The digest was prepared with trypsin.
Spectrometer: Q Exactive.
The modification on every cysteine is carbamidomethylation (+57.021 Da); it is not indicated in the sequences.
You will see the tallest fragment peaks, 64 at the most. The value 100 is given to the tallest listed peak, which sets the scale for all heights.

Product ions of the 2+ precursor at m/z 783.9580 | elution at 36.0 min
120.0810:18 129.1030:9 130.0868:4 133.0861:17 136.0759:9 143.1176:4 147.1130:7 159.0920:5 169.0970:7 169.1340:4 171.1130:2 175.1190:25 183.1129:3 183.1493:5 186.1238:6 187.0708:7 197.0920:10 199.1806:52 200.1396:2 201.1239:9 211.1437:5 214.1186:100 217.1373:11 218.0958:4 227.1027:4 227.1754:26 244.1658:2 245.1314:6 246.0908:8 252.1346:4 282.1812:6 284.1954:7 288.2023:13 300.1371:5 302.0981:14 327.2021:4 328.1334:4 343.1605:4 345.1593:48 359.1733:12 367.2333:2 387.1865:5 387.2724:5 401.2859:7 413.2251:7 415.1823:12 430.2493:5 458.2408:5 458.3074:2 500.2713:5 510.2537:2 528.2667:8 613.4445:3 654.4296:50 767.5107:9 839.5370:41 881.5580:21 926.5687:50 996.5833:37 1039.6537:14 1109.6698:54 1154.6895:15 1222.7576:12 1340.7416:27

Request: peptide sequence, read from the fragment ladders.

For precursor m/z 783.9580 and charge 2+: neutral mass 1565.901 Da.

y series, read from the C-terminus, beginning at water plus a proton (19.018):
y1 175.1190: +156.1012 = R
y2 288.2023: +113.0833 = L/I
y3 387.2724: +99.0701 = V
y4 458.3074: +71.0350 = A
y6 654.4296: +196.1222 = maybe P + V; order not shown
y7 767.5107: +113.0811 = L/I
y8 881.5580: +114.0473 = N
y9 996.5833: +115.0253 = D
y10 1109.6698: +113.0865 = L/I
y11 1222.7576: +113.0878 = L/I
Subtract the last y ion from the whole peptide (MH+): 344.15 = residues not identified by this step

b series, read from the N-terminus, starting from a proton (1.007):
b2 214.1186: +213.1113 = maybe G + R, or N + V; order not shown
b3 345.1593: +131.0407 = M
b4 458.2408: +113.0815 = L/I

So far the sequence reads [gap 213.1113]MLLDNL[gap 196.1222]AVLR, with masses in place of the unread parts. Mass does not tell L from I, so L stands for either.

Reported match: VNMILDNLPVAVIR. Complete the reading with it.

213.1113: VN, 213.111 by calculation
196.1222: PV, 196.121 by calculation
Total: 1565.896 Da calculated, 1565.901 Da from the precursor.

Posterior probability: 99%
Ion assignments: y1 (175.1190); y2 (288.2023); y3 (387.2724); y4 (458.3074); y6 (654.4296); y7 (767.5107); y8 (881.5580); y9 (996.5833); y10 (1109.6698); y11 (1222.7576); b2 (214.1186); b3 (345.1593); b4 (458.2408); b2-NH3 (197.0920); b3-NH3 (328.1334); a2 (186.1238); a4 (430.2493); internal-VA-CO (143.1176); internal-VA (171.1130); internal-LP-CO (183.1493); internal-IL-CO (199.1806); internal-LP (211.1437); internal-MI-CO (217.1373); internal-NM-CO (218.0958); internal-IL (227.1754); internal-MI (245.1314); internal-NM (246.0908); internal-AVI (284.1954); internal-LDN (343.1605); internal-NMI (359.1733); internal-PVAV (367.2333)